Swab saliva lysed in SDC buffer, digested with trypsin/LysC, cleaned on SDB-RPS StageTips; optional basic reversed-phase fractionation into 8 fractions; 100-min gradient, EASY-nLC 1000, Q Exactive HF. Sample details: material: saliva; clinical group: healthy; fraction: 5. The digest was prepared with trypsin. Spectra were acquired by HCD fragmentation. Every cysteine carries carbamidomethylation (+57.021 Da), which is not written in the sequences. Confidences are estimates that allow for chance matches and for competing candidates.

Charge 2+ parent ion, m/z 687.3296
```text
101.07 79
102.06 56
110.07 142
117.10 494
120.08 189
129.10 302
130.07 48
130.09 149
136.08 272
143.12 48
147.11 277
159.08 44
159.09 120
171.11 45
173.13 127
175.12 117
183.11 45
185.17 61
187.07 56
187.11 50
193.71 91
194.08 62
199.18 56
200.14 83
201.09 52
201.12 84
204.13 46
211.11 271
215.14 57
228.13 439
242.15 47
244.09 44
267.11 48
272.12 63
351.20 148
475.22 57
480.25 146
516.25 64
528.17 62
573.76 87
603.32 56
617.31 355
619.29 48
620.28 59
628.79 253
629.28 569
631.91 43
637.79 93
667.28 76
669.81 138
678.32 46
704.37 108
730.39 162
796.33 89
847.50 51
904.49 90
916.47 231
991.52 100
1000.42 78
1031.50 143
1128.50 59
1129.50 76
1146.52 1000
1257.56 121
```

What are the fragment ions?
101.07 is imm Q, 102.06 is imm E, 110.07 is imm H, 120.08 is imm F, 129.10 is y1-H2O, 130.09 is y1-NH3, 147.11 is y1, 159.08 is int EG-CO, 159.09 is imm W, 187.07 is int EG, 200.14 is a2, 211.11 is b2-NH3, 228.13 is b2, 244.09 is int QN[+0.9840], 267.11 is int HE, 351.20 is y3, 480.25 is y4, 516.25 is y8 2+, 573.76 is y9 2+, 617.31 is y5, 628.79 is y10-H2O 2+, 629.28 is y10-NH3 2+, 637.79 is y10 2+, 678.32 is precursor-H2O 2+, 730.39 is y6, 916.47 is y7, 1031.50 is y8, 1128.50 is y9-H2O, 1129.50 is y9-NH3, 1146.52 is y9, 1257.56 is y10-NH3

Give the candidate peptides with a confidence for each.
VQN[+0.9840]DWLHEGFK (0.99)

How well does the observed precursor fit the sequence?
The calculated value is m/z 687.3279, and the resulting error is +2.5 ppm.

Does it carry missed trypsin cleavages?
It has none.

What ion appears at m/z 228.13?
Peak at m/z 228.13, assigned b2: the first 2 residues (VQ), charge 1+.

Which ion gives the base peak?
m/z 1146.52: y9, the last 9 residues (NDWLHEGFK), charge 1+.